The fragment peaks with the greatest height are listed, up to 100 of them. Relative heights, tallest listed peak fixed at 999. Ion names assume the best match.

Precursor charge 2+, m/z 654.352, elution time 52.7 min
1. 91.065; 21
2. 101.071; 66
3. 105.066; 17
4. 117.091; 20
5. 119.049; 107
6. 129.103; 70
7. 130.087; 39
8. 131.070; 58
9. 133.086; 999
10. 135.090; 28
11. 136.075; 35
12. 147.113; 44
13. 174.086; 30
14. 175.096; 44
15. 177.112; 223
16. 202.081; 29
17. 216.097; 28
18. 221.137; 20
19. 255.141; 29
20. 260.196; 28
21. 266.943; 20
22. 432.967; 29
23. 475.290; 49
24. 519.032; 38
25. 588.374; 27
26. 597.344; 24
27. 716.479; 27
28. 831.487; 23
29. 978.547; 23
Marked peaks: {"101.071": "Imm-Q", "129.103": "y1-H2O", "130.087": "y1-NH3", "147.113": "y1", "174.086": "a2", "202.081": "b2", "260.196": "y2", "475.290": "y4", "588.374": "y5", "716.479": "y6", "831.487": "y7", "978.547": "y8"}
Candidate peptides:
#1 NSQFDKLSQLK (90%)
Calculated mass: 1306.6881 Da
Explained intensity: 21%
Bonds covered: 8 of 10
Organism: Streptococcus pneumoniae
Precursor neutral mass: 1306.689 Da

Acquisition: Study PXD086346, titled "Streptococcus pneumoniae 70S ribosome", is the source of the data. Derived from Streptococcus pneumoniae TIGR4. The sample: strain: TIGR4; material: purified 70S ribosome; genotype: wild type; extract: in-gel trypsin digest, three gel slices. Digestion was done with trypsin. The experiment used Q Exactive HF as its mass spectrometer.